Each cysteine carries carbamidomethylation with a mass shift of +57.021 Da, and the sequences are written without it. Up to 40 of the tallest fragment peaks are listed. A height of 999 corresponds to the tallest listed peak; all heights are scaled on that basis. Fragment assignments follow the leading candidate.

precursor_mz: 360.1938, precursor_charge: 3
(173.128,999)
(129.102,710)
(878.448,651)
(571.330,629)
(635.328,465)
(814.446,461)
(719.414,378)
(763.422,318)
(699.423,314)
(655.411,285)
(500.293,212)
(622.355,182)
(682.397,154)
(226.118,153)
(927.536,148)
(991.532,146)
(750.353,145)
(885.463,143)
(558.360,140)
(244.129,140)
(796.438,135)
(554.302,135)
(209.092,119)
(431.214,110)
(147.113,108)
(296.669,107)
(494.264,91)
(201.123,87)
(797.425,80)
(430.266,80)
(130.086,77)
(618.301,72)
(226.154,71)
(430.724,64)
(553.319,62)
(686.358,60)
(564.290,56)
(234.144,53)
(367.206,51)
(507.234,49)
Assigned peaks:
  147.113 y1
  564.290 y4
  635.328 y5
  763.422 y6
  878.448 y7
  991.532 y8
  201.123 b2
  129.102 y1-H2O
  130.086 y1-NH3
  244.129 y2-NH3
  500.293 y4-CH4SO
  571.330 y5-CH4SO
  618.301 y5-NH3
  699.423 y6-CH4SO
  814.446 y7-CH4SO
  430.724 y7-H2O++
  431.214 y7-NH3++
  927.536 y8-CH4SO
  173.128 a2
Peptide call: SLDKAM[Oxidation]RNK [99%]
Modified residues: oxidation on M6 | Chemical formula: C43H79N15O15S | Error: -0.5 ppm | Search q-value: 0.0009 | Source protein: Angiomotin-like protein 1 (AMOTL1, Q8IY63) | Location: 495-503 | Taxon: Homo sapiens | Residues the ladder does not order: M6-N8

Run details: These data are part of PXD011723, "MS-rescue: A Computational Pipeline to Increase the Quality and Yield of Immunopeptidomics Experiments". Species of origin: Homo sapiens. Sample conditions: strain: Jurkat; material: cells; health: T-cell acute lymphoblastic leukemia; treatment: lysis with sodium deoxycholate; dose: 0.25% (w/v); extract: HLA class I immunoprecipitation (W6/32); fraction: pooled even fractions. A protease was not used on the sample before the peptides were measured. The peptides were measured on Orbitrap Fusion Lumos.